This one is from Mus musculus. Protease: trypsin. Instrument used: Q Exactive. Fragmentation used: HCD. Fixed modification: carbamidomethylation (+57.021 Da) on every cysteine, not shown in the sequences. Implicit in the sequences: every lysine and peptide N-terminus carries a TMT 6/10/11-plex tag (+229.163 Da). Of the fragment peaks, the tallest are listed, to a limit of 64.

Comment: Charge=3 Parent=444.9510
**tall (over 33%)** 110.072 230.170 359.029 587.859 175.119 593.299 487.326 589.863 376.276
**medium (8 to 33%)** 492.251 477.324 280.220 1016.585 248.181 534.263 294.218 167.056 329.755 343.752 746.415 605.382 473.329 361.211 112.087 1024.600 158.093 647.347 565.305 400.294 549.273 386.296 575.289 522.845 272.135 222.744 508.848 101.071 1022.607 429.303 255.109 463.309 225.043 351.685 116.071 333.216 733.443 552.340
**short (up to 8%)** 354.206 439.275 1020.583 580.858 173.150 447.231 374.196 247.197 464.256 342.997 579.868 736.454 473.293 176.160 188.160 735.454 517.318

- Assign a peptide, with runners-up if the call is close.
  KVISSANR - firm

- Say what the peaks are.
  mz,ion
112.087,immonium R-NH3
158.093,y1-NH3
175.119,y1
230.170,intact tag
272.135,y2-NH3
294.218,b1 2+
343.752,b2 2+
400.294,b3 2+
439.275,prec-NH3 3+
447.231,y4
487.326,b5 2+
522.845,b6 2+
534.263,y5
579.868,b7 2+
647.347,y6
746.415,y7

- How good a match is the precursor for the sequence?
  The calculated m/z is 444.9503, so the error is +1.6 ppm.

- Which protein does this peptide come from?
  Large ribosomal subunit protein uL2 (Rpl8, P62918), residues 156 to 163; it is shared, with other genes numbering 1.